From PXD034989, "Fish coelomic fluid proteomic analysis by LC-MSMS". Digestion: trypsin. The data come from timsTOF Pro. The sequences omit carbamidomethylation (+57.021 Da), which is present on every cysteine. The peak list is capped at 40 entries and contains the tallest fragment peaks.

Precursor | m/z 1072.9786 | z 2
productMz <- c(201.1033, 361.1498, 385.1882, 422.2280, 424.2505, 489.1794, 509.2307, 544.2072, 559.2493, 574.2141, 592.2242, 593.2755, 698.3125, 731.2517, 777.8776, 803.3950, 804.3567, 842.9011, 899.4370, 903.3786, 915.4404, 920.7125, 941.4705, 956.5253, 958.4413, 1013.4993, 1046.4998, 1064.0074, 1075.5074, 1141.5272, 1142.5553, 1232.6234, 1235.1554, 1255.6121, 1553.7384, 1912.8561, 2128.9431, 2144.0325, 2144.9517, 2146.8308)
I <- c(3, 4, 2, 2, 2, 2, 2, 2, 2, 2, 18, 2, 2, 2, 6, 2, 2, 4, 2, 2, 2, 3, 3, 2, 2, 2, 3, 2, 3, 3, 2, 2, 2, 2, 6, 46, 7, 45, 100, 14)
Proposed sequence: MTPMMPDSIEANEDIEPPK - 0.90
Calculated mass: 2143.9476 Da
Mass error: -2.3 ppm
Share of listed intensity explained: 57%
Backbone bonds with an ion: 5 of 18
Observed mass: 2143.943 Da
Ions assigned: b5-H2O 574.21, b5 592.22, y15^2 842.90, y8 941.47, y10 1141.53, y14 1553.74, y17 1912.86, parent 2144.95